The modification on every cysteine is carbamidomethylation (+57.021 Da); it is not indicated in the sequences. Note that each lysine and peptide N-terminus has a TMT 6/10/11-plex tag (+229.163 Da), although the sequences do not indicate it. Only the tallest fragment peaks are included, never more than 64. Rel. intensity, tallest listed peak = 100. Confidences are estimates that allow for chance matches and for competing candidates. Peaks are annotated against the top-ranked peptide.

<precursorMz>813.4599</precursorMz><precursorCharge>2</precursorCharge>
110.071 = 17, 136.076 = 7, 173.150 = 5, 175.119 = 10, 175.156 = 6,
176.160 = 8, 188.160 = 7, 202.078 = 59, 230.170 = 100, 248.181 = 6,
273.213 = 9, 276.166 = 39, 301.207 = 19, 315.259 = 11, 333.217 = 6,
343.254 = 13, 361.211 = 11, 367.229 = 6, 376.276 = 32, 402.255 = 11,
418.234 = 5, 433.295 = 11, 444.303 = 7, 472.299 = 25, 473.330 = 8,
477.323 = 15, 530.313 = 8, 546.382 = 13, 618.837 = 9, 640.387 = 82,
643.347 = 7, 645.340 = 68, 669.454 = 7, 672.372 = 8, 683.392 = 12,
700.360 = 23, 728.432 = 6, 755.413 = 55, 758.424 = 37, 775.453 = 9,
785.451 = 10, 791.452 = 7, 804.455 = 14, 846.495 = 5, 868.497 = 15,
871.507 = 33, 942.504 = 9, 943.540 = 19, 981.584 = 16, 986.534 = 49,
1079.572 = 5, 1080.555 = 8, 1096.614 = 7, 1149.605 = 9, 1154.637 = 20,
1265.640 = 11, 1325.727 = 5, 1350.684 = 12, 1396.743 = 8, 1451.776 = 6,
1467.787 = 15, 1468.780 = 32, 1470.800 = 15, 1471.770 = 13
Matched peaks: 376.276 (y1), 477.323 (y2), 640.387 (y3), 755.413 (y4), 868.497 (y5), 981.584 (y6), 1096.614 (y7), 301.207 (b1), 402.255 (b2), 530.313 (b3), 645.340 (b4), 758.424 (b5), 871.507 (b6), 986.534 (b7), 1149.605 (b8), 1079.572 (y7-NH3), 273.213 (a1), 804.455 (precursor-H2O^2), 136.076 (imm(Y)), 230.170 (whole tag)
Peptide: ATQDLIN[Deamidated]YTK
Conf.: 99%
Modified residues: deamidation on N7 | Theoretical neutral mass: 1624.9078 Da | Mass error: -1.6 ppm | Cleavages seen: 9 of 9 | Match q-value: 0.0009 | Order taken from the database: none

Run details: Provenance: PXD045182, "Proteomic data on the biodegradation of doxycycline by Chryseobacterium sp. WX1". The analysed material came from Chryseobacterium sp. P567. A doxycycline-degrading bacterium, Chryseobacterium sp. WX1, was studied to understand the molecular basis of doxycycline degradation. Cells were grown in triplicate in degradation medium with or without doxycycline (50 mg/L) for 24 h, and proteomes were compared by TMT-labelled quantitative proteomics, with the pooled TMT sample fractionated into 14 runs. Experimental condition: strain: WX1; material: cells; time: 24 h; medium: doxycycline degradation medium. The peptides result from digestion with trypsin. Data were collected with HCD fragmentation on Orbitrap Exploris 480.